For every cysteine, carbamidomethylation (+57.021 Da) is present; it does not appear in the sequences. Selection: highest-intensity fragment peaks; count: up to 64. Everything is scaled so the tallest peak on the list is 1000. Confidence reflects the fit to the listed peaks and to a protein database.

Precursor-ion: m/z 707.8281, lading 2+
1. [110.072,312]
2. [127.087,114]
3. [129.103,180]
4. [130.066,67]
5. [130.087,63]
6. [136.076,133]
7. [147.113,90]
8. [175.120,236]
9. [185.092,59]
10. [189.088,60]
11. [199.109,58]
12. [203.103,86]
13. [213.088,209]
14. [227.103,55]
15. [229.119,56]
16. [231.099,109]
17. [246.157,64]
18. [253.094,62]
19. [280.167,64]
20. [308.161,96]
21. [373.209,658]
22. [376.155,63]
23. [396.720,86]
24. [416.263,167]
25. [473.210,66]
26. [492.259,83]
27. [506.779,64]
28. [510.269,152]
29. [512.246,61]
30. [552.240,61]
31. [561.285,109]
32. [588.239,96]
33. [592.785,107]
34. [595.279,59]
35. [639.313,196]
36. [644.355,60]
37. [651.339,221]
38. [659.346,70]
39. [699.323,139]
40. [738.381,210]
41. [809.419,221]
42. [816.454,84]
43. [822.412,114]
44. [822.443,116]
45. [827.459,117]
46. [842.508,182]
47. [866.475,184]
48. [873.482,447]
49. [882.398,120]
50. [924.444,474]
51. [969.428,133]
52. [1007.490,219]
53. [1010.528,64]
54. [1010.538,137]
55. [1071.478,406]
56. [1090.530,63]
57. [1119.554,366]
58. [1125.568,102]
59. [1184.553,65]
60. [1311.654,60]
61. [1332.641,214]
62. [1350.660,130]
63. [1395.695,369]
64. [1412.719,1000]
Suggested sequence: ETLM[Oxidation]DAVEHPEK - firm, 99%
Modified residues: oxidation on M4 | Formula: C59H95N15O23S | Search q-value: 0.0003 | Species: Enterobacter cloacae | Measured neutral mass: 1413.642 Da | Order taken from the database: E1-T2, P10-E11
Fragment ions:
H immonium: 110.072
y1-18: 129.103
y1-17: 130.087
y1: 147.113
a2: 203.103
b2-18: 213.088
b2: 231.099
y3: 373.209
int(LM[Oxidation]D): 376.155
b4-18: 473.210
y4-18: 492.259
y4: 510.269
b5-18: 588.239
y10^2: 592.785
y5: 639.313
precursor-17^2: 699.323
y6: 738.381
y7: 809.419
y8: 924.444
y9: 1071.478
y10: 1184.553

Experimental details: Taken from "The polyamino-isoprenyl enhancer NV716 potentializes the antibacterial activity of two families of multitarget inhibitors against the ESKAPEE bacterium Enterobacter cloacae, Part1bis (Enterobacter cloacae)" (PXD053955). The sample was prepared from Enterobacter cloacae. Recorded for this sample: strain: ATCC 23355; material: cell lysate; extract: streptavidin enrichment of click-labelled proteins. Protein cleavage by trypsin. For these measurements the instrument was Q Exactive Plus. Where isotope peaks gave a fragment's charge, it was converted to its singly charged m/z.